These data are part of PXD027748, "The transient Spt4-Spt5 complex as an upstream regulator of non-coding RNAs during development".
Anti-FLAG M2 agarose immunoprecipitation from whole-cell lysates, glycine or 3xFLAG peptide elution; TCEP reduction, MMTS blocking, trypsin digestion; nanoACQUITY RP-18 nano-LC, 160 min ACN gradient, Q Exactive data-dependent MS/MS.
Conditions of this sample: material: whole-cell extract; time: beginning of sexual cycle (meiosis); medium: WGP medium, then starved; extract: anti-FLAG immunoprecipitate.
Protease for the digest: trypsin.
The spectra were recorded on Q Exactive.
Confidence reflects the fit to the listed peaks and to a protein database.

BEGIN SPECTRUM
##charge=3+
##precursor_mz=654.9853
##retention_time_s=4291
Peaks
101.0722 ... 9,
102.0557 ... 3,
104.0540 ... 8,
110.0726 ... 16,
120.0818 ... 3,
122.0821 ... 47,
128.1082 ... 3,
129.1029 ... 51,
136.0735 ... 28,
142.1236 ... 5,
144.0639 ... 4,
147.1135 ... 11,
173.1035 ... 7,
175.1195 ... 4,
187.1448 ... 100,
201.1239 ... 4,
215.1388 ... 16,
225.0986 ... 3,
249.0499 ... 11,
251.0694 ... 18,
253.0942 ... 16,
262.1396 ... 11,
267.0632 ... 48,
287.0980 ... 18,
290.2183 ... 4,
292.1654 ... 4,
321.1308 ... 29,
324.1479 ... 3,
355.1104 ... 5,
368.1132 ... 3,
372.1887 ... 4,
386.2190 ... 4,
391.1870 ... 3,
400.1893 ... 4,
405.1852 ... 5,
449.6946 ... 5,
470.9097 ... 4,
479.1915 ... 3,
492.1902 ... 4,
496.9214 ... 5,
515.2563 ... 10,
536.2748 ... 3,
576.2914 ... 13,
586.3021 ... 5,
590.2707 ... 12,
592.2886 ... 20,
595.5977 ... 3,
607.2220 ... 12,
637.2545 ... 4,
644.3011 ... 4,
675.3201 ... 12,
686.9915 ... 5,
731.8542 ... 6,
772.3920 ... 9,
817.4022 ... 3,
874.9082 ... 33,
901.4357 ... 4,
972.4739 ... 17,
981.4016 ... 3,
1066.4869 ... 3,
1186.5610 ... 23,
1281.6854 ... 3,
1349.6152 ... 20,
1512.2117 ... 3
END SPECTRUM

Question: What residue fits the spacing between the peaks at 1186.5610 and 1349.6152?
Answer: The match is tyrosine (Y): gap 163.0542, residue mass 163.0633.

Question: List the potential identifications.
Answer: TIDGNLYDVAEKENPER
Chance of being right: 99%
Next best: none

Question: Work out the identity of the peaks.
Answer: 187.1448 = a2; 874.9082 = y15 2+; 136.0735 = Y immonium; 1186.5610 = y10; 1349.6152 = y11; 287.0980 = int. DGN; 972.4739 = y8; 215.1388 = b2; 675.3201 = y11 2+; 515.2563 = y4; 772.3920 = y6; 731.8542 = y12 2+; 175.1195 = y1; 372.1887 = int. KEN; 901.4357 = y7; 644.3011 = y5; 817.4022 = y14 2+; 102.0557 = E immonium; 536.2748 = y9 2+

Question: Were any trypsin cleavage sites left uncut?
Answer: missed=1; after K12.

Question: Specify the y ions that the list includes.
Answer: y1, y4, y5, y6, y7, y8, y9, y10, y11, y12, y14 and y15.

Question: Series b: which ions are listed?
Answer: b2.

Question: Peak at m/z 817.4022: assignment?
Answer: m/z 817.4022 represents y14 2+, namely the last 14 residues (GNLYDVAEKENPER), charge 2+.